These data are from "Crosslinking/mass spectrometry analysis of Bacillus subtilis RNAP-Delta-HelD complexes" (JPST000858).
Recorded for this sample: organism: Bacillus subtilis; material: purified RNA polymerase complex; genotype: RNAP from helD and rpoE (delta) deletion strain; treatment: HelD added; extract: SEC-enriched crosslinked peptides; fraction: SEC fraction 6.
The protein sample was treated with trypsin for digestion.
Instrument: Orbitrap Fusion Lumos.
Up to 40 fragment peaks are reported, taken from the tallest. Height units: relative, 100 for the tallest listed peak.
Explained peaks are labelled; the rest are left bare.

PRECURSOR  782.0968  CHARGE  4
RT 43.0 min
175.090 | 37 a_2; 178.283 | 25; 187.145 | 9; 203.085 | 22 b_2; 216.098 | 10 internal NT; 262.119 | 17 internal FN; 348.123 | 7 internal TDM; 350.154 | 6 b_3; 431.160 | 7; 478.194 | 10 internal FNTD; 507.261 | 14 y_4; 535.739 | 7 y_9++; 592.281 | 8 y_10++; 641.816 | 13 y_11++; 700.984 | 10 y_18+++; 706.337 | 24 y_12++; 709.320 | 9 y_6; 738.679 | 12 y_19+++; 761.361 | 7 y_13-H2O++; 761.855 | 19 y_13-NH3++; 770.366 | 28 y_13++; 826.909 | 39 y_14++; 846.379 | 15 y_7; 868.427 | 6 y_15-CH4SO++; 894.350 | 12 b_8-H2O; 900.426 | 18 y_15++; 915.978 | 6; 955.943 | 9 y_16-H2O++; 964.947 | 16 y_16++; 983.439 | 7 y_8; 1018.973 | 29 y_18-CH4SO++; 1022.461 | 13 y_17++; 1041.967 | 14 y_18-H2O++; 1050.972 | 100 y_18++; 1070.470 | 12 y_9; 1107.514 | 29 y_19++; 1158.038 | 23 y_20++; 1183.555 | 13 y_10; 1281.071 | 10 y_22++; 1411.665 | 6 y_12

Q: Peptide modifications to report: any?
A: Yes, namely oxidation on M13.

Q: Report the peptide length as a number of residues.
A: Number of residues: 27.

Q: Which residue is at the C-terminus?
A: The residue is lysine (K).

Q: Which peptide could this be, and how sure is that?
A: {"AMFNTDMTIGDEM(ox)LQEVLSHHSDTQMK": "99%"}

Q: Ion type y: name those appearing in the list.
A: y4, y6, y7, y8, y9, y10, y11, y12, y13, y14, y15, y16, y17, y18, y19, y20 and y22.

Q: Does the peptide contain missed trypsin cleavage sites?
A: No site was missed.

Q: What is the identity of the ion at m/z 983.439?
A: You are looking at y_8 at m/z 983.439, which corresponds to the last 8 residues (HHSDTQMK), charge 1+.

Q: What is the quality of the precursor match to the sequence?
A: -0.9 ppm, based on a calculated m/z of 782.0975.